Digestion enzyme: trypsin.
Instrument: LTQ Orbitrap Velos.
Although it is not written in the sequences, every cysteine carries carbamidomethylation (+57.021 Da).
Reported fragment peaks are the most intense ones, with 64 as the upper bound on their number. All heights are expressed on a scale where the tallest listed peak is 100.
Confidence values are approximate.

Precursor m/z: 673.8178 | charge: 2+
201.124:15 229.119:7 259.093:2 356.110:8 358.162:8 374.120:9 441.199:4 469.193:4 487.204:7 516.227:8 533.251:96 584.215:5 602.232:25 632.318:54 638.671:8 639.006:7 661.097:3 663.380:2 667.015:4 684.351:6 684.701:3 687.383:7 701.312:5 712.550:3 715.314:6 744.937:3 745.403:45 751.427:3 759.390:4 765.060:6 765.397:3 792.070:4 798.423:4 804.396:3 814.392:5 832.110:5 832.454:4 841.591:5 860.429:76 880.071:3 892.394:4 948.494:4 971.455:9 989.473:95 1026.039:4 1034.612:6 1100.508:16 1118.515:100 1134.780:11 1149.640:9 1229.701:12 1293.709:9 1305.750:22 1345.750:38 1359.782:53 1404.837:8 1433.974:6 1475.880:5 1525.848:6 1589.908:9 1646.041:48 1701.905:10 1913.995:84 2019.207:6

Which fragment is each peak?
533.251 (y4) | 632.318 (y5 +V) | 745.403 (y6 +I) | 860.429 (y7 +D) | 989.473 (y8 +E) | 1118.515 (y9 +E) | 229.119 (b2 +DI) | 358.162 (b3 +E) | 487.204 (b4 +E) | 602.232 (b5 +D) | 715.314 (b6 +I) | 814.392 (b7 +V) | 516.227 (y4-NH3) | 971.455 (y8-H2O) | 1100.508 (y9-H2O) | 469.193 (b4-H2O) | 584.215 (b5-H2O) | 201.124 (a2) | 259.093 (int EE) | 356.110 (int EED-H2O) | 374.120 (int EED)

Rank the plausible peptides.
- DIEEDIVPTCR [99%]

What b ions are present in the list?
b2, b3, b4, b5, b6 and b7.

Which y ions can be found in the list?
y4, y5, y6, y7, y8 and y9.